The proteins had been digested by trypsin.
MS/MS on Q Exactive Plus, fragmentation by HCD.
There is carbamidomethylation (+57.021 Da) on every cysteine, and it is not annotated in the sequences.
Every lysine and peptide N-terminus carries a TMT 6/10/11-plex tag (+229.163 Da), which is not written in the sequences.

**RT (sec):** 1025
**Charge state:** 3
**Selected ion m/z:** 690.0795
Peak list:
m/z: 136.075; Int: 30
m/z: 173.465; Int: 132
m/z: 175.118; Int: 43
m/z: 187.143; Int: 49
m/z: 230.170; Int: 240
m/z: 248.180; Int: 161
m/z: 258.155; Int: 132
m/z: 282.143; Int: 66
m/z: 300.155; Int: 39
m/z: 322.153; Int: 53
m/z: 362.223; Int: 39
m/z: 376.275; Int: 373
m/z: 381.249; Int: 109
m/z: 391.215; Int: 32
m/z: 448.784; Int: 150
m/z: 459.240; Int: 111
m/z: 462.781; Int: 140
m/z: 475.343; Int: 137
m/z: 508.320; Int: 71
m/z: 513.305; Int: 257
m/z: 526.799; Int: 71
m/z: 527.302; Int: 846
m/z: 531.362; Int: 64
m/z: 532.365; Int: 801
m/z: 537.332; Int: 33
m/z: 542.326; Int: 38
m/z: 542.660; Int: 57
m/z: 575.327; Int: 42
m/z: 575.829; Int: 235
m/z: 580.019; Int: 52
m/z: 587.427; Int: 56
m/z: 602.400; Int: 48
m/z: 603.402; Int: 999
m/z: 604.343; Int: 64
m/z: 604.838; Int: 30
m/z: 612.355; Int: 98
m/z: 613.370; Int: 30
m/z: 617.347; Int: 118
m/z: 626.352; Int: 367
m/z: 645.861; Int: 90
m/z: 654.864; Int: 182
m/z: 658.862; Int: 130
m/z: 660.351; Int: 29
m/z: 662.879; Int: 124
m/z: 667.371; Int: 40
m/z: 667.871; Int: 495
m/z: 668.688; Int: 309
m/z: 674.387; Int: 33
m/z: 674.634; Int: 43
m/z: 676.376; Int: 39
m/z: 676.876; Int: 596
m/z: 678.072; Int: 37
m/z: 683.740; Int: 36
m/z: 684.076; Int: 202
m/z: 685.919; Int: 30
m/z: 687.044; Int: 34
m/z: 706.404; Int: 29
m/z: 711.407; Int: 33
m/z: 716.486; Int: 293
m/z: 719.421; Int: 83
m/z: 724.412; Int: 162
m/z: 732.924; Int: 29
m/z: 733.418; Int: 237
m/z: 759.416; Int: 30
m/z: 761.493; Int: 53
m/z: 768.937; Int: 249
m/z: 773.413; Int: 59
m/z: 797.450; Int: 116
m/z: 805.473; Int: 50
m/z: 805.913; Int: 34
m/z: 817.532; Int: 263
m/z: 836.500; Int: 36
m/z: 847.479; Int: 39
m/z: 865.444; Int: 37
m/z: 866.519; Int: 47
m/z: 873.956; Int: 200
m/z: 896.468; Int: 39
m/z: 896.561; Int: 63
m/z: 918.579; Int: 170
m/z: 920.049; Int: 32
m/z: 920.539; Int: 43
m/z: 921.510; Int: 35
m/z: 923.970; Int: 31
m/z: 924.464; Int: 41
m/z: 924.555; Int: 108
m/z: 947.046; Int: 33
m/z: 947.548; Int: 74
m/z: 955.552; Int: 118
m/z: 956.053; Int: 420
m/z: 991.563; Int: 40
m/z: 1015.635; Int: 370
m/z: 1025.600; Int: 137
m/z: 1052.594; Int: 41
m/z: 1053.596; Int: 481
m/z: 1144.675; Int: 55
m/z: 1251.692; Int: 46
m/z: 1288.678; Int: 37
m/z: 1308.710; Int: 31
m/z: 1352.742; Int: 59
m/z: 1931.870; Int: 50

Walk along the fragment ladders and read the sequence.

The precursor's neutral mass is 2067.217 Da, given m/z 690.0795 and charge 3+.

Reading from the C-terminal end, the y series starts at water plus a proton (19.018):
y1 376.275: +357.257 = K(+229.16)
y2 475.343: +99.068 = V
y3 532.365: +57.022 = G
y4 603.402: +71.037 = A
y5 716.486: +113.084 = L/I
y6 817.532: +101.046 = T
y7 918.579: +101.047 = T
y8 1015.635: +97.056 = P
y9 1144.675: +129.040 = E
MH+ exceeds the last y ion by 923.55, corresponding to a gap, left open

b ions in order from the N-terminus, measured from a proton (1.007):
b1 587.427: +586.420 = K(+229.16) with the terminal +229.16
b3 761.493: +174.066 = a gap consistent with S + S
b4 924.555: +163.062 = Y
b5 1053.596: +129.041 = E
b7 1251.692: +198.096 = tentatively P + T, order unknown
b8 1352.742: +101.050 = T

Together the steps give K[174.066]YEPTTLAGVK, with each open stretch written as its mass. L stands for leucine or isoleucine, which have the same mass.

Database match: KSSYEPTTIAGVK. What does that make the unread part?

SS weighs 174.064, for the gap of 174.066.
Peptide mass: 2067.218 Da (calculated).

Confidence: near certain
Interpreted peaks:
136.08 → imm(Y)
230.17 → tag ion
282.14 → int PTT-H2O
300.16 → int PTT
376.28 → y1
381.25 → b3²⁺
462.78 → b4²⁺
475.34 → y2
508.32 → y8²⁺
527.30 → b5²⁺
532.37 → y3
575.83 → b6²⁺
587.43 → b1
603.40 → y4
617.35 → b7-H2O²⁺
626.35 → b7²⁺
645.86 → y10-NH3²⁺
667.87 → b8-H2O²⁺
676.88 → b8²⁺
684.08 → precursor-H2O³⁺
716.49 → y5
724.41 → b9-H2O²⁺
733.42 → b9²⁺
761.49 → b3
768.94 → b10²⁺
797.45 → b11²⁺
817.53 → y6
896.56 → a4
918.58 → y7
924.56 → b4
1015.64 → y8
1025.60 → a5
1053.60 → b5
1144.68 → y9
1251.69 → b7
1352.74 → b8